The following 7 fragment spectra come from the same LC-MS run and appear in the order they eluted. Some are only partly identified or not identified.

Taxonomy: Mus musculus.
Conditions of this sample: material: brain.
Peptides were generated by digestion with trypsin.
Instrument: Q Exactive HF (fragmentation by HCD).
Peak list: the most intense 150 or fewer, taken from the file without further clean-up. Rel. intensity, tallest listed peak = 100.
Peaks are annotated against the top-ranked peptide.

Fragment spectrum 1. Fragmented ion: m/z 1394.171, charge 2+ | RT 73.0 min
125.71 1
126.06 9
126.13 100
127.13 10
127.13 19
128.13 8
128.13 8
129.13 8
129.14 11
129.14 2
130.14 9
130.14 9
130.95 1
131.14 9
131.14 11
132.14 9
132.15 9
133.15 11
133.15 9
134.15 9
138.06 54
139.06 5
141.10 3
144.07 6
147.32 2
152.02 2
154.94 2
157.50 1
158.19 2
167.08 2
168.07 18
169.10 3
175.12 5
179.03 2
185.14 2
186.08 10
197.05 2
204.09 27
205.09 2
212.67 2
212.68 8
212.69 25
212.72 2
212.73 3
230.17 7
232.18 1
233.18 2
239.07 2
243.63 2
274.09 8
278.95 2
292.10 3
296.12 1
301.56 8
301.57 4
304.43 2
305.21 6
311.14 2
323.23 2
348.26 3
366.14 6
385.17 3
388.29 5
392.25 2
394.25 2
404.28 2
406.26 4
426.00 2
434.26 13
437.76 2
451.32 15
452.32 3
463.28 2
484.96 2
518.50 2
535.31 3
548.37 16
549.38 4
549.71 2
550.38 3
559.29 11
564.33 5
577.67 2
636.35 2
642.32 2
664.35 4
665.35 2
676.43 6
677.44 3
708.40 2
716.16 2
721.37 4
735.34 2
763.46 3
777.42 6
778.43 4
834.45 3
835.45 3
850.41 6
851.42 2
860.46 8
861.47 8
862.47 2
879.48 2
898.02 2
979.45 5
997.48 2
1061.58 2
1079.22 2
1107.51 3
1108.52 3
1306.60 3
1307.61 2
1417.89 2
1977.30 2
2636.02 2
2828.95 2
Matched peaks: 451.32 y1, 548.37 y2, 434.26 b1, 535.31 b2, 664.35 b3, 721.37 b4, 850.41 b5, 979.45 b6, 1107.51 b7, 1306.60 b9, 406.26 a1, 636.35 a3, 305.21 whole tag, 126.13 reporter, 127.13 reporter, 127.13 reporter, 128.13 reporter, 128.13 reporter, 129.13 reporter, 129.14 reporter, 129.14 reporter, 130.14 reporter, 130.14 reporter, 131.14 reporter, 131.14 reporter, 132.14 reporter, 132.15 reporter, 133.15 reporter, 133.15 reporter, 134.15 reporter, 452.32 y1 M+1, 549.38 y2 M+1, 550.38 y2 M+2, 665.35 b3 M+1, 851.42 b5 M+1, 1108.52 b7 M+1, 1307.61 b9 M+1
Sequence: [+304.2071]-ETEGEEQAQYLQVTS[+79.9663]C[+58.0055]PK[+304.2071] with an M+1 precursor, 50%; else [+304.2071]-ETEGEEQAQYLQVT[+79.9663]SC[+58.0055]PK[+304.2071] with an M+1 precursor, 35%
Localization is not certain.
Organism: Mus musculus

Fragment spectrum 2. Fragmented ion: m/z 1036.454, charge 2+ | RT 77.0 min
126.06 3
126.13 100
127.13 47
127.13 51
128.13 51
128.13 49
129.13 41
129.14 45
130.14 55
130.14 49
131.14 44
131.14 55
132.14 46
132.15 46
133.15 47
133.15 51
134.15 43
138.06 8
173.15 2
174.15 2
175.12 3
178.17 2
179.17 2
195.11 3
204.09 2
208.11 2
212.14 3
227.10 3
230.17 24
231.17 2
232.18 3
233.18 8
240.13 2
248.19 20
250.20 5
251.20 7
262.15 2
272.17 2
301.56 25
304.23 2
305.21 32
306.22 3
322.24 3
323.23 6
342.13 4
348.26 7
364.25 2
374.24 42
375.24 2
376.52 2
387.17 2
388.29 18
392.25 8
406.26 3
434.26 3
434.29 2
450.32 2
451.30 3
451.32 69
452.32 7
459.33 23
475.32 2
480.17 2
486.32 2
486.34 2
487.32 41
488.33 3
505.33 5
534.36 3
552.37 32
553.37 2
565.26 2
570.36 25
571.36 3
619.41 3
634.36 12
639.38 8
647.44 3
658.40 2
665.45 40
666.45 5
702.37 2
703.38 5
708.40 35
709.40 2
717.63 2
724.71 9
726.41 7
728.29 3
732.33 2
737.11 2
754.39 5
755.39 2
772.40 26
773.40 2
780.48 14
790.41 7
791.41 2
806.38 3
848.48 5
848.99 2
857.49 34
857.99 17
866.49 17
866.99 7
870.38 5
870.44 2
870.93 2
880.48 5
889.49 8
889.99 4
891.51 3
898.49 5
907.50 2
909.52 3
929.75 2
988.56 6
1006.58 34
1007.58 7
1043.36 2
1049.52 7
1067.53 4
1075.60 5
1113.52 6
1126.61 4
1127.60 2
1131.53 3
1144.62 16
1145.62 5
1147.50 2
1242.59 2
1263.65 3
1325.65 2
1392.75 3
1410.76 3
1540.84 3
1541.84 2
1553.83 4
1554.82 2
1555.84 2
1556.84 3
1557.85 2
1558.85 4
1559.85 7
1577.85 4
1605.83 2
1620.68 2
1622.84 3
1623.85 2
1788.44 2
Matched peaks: 451.32 y1, 552.37 y2, 665.45 y3, 780.48 y4, 909.52 y5, 1006.58 y6, 732.33 b3, 434.29 y1-17, 534.36 y2-18, 647.44 y3-18, 891.51 y5-18, 988.56 y6-18, 1075.60 y7-98, 1242.59 y8-98, 487.32 b2-98, 634.36 b3-98, 342.13 int. PED, 305.21 whole tag, 126.13 reporter, 127.13 reporter, 127.13 reporter, 128.13 reporter, 128.13 reporter, 129.13 reporter, 129.14 reporter, 130.14 reporter, 130.14 reporter, 131.14 reporter, 131.14 reporter, 132.14 reporter, 132.15 reporter, 133.15 reporter, 133.15 reporter, 134.15 reporter, 306.22 whole tag M+1, 452.32 y1 M+1, 488.33 b2-98 M+1, 553.37 y2 M+1, 666.45 y3 M+1, 1007.58 y6 M+1
Sequence: [TMTpro]-S[Phospho]LM[Oxidation]S[Phospho]S[Phospho]PEDLTK[TMTpro], 90%
Elemental formula: C66[13C]14H139N14[15N]4O36P3S | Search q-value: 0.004 | Organism: Mus musculus | Stretches of unproven order: S1-M3

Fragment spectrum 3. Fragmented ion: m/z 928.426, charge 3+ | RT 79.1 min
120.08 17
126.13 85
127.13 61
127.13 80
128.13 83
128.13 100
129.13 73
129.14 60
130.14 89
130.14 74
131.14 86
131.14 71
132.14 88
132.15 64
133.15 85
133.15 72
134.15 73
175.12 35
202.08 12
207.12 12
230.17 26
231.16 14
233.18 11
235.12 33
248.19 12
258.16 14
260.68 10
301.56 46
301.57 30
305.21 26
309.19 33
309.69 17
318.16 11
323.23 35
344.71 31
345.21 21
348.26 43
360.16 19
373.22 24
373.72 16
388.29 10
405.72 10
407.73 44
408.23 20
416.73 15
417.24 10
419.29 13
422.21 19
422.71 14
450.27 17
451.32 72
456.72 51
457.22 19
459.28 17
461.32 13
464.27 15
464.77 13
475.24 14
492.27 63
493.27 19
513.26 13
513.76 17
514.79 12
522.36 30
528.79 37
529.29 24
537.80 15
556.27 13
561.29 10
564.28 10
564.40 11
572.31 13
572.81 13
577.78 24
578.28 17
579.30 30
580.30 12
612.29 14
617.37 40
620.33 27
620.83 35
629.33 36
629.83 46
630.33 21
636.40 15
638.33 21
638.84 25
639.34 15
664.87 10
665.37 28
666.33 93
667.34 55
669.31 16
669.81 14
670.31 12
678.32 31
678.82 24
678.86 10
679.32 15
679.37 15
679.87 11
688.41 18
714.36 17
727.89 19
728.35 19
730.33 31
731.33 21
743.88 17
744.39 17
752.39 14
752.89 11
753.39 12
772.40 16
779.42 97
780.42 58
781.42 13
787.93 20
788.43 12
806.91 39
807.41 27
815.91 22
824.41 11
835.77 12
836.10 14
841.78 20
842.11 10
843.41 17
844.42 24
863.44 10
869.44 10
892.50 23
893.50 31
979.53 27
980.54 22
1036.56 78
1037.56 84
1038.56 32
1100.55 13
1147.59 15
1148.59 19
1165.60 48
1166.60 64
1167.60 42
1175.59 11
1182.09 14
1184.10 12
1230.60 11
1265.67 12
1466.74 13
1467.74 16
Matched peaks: 175.12 y1, 556.27 y4, 730.33 y6, 1100.55 y10, 461.32 b1, 231.16 b1(2+), 843.41 b5, 422.21 b5(2+), 258.16 y2-64, 492.27 y4-64, 579.30 y5-64, 666.33 y6-64, 779.42 y7-64, 892.50 y8-64, 979.53 y9-64, 513.76 y9-17(2+), 1036.56 y10-64, 1165.60 y11-64, 617.37 b3-98, 309.19 b3-98(2+), 688.41 b4-98, 344.71 b4-98(2+), 373.22 b5-98(2+), 456.72 b6-98(2+), 513.26 b7-98(2+), 577.78 b8-98(2+), 678.32 b10-98(2+), 305.21 whole tag, 126.13 reporter, 127.13 reporter, 127.13 reporter, 128.13 reporter, 128.13 reporter, 129.13 reporter, 129.14 reporter, 130.14 reporter, 130.14 reporter, 131.14 reporter, 131.14 reporter, 132.14 reporter, 132.15 reporter, 133.15 reporter, 133.15 reporter, 134.15 reporter, 309.69 b3-98(2+) M+1, 345.21 b4-98(2+) M+1, 373.72 b5-98(2+) M+1, 422.71 b5(2+) M+1, 457.22 b6-98(2+) M+1, 493.27 y4-64 M+1, 578.28 b8-98(2+) M+1, 580.30 y5-64 M+1, 667.34 y6-64 M+1, 678.82 b10-98(2+) M+1, 679.32 b10-98(2+) M+2, 731.33 y6 M+1, 780.42 y7-64 M+1, 781.42 y7-64 M+2, 844.42 b5 M+1, 893.50 y8-64 M+1, 980.54 y9-64 M+1, 1037.56 y10-64 M+1, 1038.56 y10-64 M+2, 1166.60 y11-64 M+1, 1167.60 y11-64 M+2
Sequence: [TMTpro]-RSS[Phospho]AGS[Phospho]LESNVEGSIISSPHM[Oxidation]R with an M+2 precursor, 65%; else [TMTpro]-RS[Phospho]SAGS[Phospho]LESNVEGSIISSPHM[Oxidation]R with an M+2 precursor, 20%
Localization is not certain.
Organism: Mus musculus

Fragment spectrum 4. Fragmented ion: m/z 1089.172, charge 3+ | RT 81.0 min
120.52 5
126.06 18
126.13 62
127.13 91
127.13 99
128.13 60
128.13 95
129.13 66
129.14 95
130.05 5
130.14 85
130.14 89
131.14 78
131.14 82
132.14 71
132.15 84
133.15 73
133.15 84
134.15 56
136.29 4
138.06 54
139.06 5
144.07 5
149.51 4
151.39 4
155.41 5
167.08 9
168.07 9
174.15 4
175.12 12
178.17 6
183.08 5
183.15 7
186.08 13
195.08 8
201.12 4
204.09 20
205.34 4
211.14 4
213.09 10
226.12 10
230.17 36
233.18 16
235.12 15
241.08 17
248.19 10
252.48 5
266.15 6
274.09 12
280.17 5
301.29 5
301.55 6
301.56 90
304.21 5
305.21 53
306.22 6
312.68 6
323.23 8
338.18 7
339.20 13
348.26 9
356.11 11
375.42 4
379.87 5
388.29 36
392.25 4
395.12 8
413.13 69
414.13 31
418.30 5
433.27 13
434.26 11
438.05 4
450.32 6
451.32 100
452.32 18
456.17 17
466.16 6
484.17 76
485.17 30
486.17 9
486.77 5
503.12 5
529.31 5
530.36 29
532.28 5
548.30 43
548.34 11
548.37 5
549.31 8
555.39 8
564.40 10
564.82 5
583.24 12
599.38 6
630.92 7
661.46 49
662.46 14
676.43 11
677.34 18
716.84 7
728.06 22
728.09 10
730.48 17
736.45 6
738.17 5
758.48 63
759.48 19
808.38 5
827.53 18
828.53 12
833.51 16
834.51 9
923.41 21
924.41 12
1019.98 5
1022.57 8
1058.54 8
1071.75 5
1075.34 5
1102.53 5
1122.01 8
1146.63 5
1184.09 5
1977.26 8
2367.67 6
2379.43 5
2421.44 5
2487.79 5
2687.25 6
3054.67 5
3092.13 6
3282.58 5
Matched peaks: 451.32 y1, 564.40 y2, 661.46 y3, 433.27 b1, 548.30 b2, 677.34 b3, 808.38 b4, 923.41 b5, 730.48 y4-98, 827.53 y5-98, 305.21 whole tag, 126.13 reporter, 127.13 reporter, 127.13 reporter, 128.13 reporter, 128.13 reporter, 129.13 reporter, 129.14 reporter, 130.14 reporter, 130.14 reporter, 131.14 reporter, 131.14 reporter, 132.14 reporter, 132.15 reporter, 133.15 reporter, 133.15 reporter, 134.15 reporter, 306.22 whole tag M+1, 452.32 y1 M+1, 549.31 b2 M+1, 662.46 y3 M+1, 828.53 y5-98 M+1, 924.41 b5 M+1
Sequence: [TMTpro]-QDEMDES[Phospho]DDDLDDK[TMTpro]PS[Phospho]PIK[TMTpro] with an M+1 precursor, 99%
Elemental formula: C112[13C]21H215N25[15N]6O56P2S | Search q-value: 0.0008 | Organism: Mus musculus | Stretches of unproven order: E6-S16

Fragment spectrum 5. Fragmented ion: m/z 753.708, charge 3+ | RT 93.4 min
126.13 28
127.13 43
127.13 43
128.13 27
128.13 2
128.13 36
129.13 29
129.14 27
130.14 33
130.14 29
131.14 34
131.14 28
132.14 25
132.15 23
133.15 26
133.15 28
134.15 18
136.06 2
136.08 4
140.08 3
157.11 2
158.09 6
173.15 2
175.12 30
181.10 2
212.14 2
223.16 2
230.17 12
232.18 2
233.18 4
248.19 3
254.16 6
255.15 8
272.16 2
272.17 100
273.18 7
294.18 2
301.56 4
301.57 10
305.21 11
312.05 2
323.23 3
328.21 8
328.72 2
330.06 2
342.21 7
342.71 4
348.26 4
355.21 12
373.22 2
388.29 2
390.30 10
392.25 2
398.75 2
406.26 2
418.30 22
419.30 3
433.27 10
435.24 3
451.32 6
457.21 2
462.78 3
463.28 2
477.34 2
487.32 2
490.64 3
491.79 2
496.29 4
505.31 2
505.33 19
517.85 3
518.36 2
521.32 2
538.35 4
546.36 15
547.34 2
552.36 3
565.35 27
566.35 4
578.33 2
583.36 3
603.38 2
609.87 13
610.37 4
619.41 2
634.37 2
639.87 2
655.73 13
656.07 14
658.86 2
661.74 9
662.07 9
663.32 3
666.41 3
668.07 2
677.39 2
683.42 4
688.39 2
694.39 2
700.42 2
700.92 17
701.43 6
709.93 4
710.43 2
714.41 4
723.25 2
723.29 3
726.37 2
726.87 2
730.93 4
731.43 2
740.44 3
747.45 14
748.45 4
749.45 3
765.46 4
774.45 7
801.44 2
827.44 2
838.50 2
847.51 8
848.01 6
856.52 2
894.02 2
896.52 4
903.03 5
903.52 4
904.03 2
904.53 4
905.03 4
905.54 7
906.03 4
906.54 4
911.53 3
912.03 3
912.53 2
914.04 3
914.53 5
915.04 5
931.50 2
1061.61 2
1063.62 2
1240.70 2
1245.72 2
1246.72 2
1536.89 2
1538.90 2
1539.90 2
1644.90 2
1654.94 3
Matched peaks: 175.12 y1, 272.17 y2, 663.32 y5, 418.30 b1, 505.33 b2, 517.85 b4(2+), 658.86 b6(2+), 157.11 y1-18, 158.09 y1-17, 254.16 y2-18, 255.15 y2-17, 355.21 y3-98, 565.35 y5-98, 487.32 b2-18, 552.36 b5-98(2+), 609.87 b6-98(2+), 666.41 b7-98(2+), 390.30 a1, 477.34 a2, 305.21 whole tag, 126.13 reporter, 127.13 reporter, 127.13 reporter, 128.13 reporter, 128.13 reporter, 128.13 reporter, 129.13 reporter, 129.14 reporter, 130.14 reporter, 130.14 reporter, 131.14 reporter, 131.14 reporter, 132.14 reporter, 132.15 reporter, 133.15 reporter, 133.15 reporter, 134.15 reporter, 273.18 y2 M+1, 419.30 b1 M+1, 566.35 y5-98 M+1, 610.37 b6-98(2+) M+1
Sequence: [TMTpro]-LSPK[TMTpro]S[Phospho]DIS[Phospho]PLT[Phospho]PR, 98%
Elemental formula: C78[13C]14H160N19[15N]4O35P3 | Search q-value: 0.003 | Organism: Mus musculus | Stretches of unproven order: P3-K4, S5-D6, I7-S8, P9-T11

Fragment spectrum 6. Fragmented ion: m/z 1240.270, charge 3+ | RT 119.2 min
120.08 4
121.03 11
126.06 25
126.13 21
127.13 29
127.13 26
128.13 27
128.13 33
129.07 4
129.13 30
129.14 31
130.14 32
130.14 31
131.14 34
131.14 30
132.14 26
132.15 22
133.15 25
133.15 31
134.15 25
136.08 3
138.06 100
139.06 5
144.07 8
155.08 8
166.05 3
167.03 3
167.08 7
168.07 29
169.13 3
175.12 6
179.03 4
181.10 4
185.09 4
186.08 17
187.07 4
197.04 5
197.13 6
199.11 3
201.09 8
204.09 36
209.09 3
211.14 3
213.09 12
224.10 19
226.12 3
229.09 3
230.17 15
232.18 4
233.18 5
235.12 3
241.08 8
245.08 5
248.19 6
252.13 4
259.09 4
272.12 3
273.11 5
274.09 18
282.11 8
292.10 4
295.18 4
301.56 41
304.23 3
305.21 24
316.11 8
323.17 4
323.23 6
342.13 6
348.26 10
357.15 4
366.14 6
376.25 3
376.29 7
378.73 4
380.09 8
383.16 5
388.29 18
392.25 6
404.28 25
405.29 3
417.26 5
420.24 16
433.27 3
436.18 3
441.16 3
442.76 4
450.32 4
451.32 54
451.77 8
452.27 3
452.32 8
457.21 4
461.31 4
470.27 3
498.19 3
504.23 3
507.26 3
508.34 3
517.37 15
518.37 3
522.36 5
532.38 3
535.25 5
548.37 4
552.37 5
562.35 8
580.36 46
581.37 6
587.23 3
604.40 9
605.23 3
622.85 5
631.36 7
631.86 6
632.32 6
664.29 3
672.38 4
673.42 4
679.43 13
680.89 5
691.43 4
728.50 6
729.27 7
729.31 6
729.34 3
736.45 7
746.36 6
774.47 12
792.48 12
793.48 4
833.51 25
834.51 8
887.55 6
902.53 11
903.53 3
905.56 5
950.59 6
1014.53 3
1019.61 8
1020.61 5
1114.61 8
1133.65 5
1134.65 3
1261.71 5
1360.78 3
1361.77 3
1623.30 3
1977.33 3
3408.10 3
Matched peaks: 451.32 y1, 580.36 y2, 679.43 y3, 736.45 y4, 833.51 y5, 417.26 y5(2+), 404.28 b1, 517.37 b2, 604.40 b3, 691.43 b4, 792.48 b5, 905.56 b6, 1019.61 b7, 1133.65 b8, 1261.71 b9, 1360.78 b10, 562.35 y2-18, 902.53 y6-98, 451.77 y6-98(2+), 1114.61 y8-98, 673.42 b4-18, 774.47 b5-18, 887.55 b6-18, 376.29 a1, 272.12 int. AEA, 316.11 int. EAD, 357.15 int. NNQ, 380.09 int. PDS[Phospho], 305.21 whole tag, 126.13 reporter, 127.13 reporter, 127.13 reporter, 128.13 reporter, 128.13 reporter, 129.13 reporter, 129.14 reporter, 130.14 reporter, 130.14 reporter, 131.14 reporter, 131.14 reporter, 132.14 reporter, 132.15 reporter, 133.15 reporter, 133.15 reporter, 134.15 reporter, 405.29 b1 M+1, 452.27 y6-98(2+) M+1, 452.32 y1 M+1, 518.37 b2 M+1, 581.37 y2 M+1, 793.48 b5 M+1, 834.51 y5 M+1, 903.53 y6-98 M+1, 1020.61 b7 M+1, 1134.65 b8 M+1
Sequence: [TMTpro]-VLSSTINNQVAEADEAAEEETPDS[Phospho]PGVEK[TMTpro] with an M+1 precursor, 98%
Elemental formula: C141[13C]14H252N35[15N]4O63P | Organism: Mus musculus | Stretches of unproven order: A11-S24

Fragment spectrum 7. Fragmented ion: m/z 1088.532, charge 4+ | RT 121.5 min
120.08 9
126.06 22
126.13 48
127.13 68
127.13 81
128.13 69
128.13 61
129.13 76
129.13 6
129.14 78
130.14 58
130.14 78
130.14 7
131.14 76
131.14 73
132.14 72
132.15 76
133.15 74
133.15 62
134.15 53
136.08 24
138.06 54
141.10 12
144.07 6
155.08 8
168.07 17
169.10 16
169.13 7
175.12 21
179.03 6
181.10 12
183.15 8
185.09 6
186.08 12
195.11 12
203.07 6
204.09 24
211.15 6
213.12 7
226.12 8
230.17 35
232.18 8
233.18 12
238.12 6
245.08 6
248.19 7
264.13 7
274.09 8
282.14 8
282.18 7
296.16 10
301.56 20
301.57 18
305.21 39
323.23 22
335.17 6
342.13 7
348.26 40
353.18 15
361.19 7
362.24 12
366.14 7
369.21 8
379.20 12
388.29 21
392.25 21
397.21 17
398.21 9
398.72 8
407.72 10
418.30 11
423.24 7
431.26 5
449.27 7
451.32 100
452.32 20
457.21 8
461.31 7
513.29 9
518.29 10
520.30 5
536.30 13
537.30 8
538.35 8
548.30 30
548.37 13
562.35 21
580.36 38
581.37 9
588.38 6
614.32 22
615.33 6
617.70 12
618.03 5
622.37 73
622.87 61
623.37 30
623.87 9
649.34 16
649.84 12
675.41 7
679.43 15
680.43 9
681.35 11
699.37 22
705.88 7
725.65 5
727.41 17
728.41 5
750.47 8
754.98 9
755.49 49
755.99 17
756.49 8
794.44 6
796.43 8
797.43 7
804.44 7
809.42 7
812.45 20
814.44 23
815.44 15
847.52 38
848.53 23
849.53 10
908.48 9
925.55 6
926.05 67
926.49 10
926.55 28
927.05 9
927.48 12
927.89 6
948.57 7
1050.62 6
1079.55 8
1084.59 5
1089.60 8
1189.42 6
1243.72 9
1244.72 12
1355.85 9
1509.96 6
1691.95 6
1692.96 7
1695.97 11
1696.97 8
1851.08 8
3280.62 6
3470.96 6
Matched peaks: 451.32 y1, 1509.96 y7, 755.49 y7(2+), 1851.08 y10, 926.05 y10(2+), 617.70 y10(3+), 392.25 b1, 449.27 b2, 536.30 b3, 699.37 b4, 812.45 b5, 926.49 b6, 431.26 b2-18, 518.29 b3-18, 681.35 b4-18, 794.44 b5-18, 908.48 b6-18, 342.13 int. DPE, 136.08 imm(Y), 305.21 whole tag, 126.13 reporter, 127.13 reporter, 127.13 reporter, 128.13 reporter, 128.13 reporter, 129.13 reporter, 129.13 reporter, 129.14 reporter, 130.14 reporter, 130.14 reporter, 130.14 reporter, 131.14 reporter, 131.14 reporter, 132.14 reporter, 132.15 reporter, 133.15 reporter, 133.15 reporter, 134.15 reporter, 452.32 y1 M+1, 537.30 b3 M+1, 618.03 y10(3+) M+1, 755.99 y7(2+) M+1, 756.49 y7(2+) M+2, 926.55 y10(2+) M+1, 927.05 y10(2+) M+2
Sequence: [TMTpro]-SGSYLNS[Phospho]S[Phospho]IN[Deamidated]SAWSEHSLDPEDIRDELK[TMTpro]K[TMTpro], 35%; else [TMTpro]-SGSYLNS[Phospho]S[Phospho]INSAWSEHSLDPEDIRDELK[TMTpro]K[TMTpro] with an M+1 precursor, 10%; else [TMTpro]-SGSYLN[Deamidated]S[Phospho]S[Phospho]INSAWSEHSLDPEDIRDELK[TMTpro]K[TMTpro], 5%; else [TMTpro]-SGSYLNS[Phospho]SINS[Phospho]AWSEHSLDPEDIRDELK[TMTpro]K[TMTpro] with an M+1 precursor, 5%